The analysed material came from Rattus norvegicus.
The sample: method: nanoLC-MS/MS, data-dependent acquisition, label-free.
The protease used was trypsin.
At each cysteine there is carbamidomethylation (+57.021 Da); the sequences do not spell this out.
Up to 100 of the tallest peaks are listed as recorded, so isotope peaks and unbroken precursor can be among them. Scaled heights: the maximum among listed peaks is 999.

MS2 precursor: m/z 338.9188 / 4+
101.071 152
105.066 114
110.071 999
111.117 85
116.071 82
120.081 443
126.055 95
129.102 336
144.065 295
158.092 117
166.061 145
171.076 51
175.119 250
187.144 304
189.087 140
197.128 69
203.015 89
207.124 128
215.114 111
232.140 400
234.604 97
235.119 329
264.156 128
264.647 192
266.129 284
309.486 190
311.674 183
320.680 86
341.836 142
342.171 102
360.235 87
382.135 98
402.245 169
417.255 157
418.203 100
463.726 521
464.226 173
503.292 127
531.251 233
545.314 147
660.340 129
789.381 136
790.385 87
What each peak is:
| m/z | ion |
|---|---|
| 175.119 | y(1) +R |
| 232.140 | y(2) +G |
| 360.235 | y(3) +K |
| 417.255 | y(4) +G |
| 545.314 | y(5) +Q |
| 660.340 | y(6) +D |
| 789.381 | y(7) +E |
| 463.726 | y(8)++ +H |
| 309.486 | y(8)+++ |
| 341.836 | y(9)+++ +P |
| 158.092 | y(1)-NH3 |
| 215.114 | y(2)-NH3 |
| 264.647 | y(5)-NH3++ |
| 189.087 | a(2) |
| 207.124 | int. PH-CO |
| 235.119 | int. PH |
| 382.135 | int. HED |
| 101.071 | imm. Q |
| 110.071 | imm. H |
| 342.171 | y(9)+++ isotope |
| 464.226 | y(8)++ isotope |
| 790.385 | y(7) isotope |
Possible sequences: {"DTLPHEDQGKGR": 0.99}
Mods: none
Theoretical neutral mass: 1351.6480 Da
Observed mass: 1351.646 Da
Order not fixed by the main ion series: D1-L3